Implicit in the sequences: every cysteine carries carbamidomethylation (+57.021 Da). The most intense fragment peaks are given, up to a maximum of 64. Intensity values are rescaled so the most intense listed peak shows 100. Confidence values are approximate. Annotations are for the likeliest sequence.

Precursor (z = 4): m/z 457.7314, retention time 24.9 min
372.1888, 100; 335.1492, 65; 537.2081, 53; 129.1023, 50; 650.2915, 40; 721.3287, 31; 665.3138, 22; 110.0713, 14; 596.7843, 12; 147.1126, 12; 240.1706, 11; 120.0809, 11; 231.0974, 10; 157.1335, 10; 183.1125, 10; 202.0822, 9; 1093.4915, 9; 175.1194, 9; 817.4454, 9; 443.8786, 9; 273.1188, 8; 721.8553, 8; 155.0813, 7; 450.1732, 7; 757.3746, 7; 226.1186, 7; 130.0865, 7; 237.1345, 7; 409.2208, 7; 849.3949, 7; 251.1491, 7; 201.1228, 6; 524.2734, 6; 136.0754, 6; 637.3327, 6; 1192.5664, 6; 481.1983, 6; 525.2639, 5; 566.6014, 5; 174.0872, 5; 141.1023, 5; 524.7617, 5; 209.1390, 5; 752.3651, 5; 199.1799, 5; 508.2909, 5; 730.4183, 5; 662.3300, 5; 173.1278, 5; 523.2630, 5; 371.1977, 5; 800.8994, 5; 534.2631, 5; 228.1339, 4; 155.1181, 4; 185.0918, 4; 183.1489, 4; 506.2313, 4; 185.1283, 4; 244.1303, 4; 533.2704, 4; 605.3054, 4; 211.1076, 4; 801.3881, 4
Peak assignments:
y1 +R	175.1194
y2 +C	335.1492
y3 +D	450.1732
y4 +S	537.2081
y5 +I	650.2915
y6 +A	721.3287
y9 +EDK	1093.4915
y10 +V	1192.5664
y10^2+	596.7843
y11^2+ +H	665.3138
y11^3+	443.8786
y12^2+ +L	721.8553
y13^2+ +A	757.3746
y14^3+ +S	534.2631
b2 +IN	228.1339
y15-NH3^2+	849.3949
b2-NH3	211.1076
internal-AL-CO	157.1335
internal-IS-CO	173.1278
internal-NS-CO	174.0872
internal-IS-H2O	183.1125
internal-AL	185.1283
internal-IS	201.1228
internal-NS	202.0822
internal-HV-CO	209.1390
internal-HV	237.1345
internal-DK	244.1303
internal-LH	251.1491
internal-NSA	273.1188
internal-SALH	409.2208
Imm-H	110.0713
Call: INSALHVEDKAISDCR, probability 0.99
PTMs: only the fixed ones; Chemical formula: C75H126N24O27S; Calculated mass: 1826.8945 Da; Precursor error: +1.1 ppm; Bond coverage: 12 of 15; Measured neutral mass: 1826.896 Da; Stretches of unproven order: I1-N2, E8-K10

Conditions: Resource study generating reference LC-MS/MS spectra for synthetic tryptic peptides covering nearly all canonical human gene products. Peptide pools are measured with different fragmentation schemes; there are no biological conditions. The sample: run type: standard. Fragmentation used: HCD. No biological sample was used; the peptides were synthesised.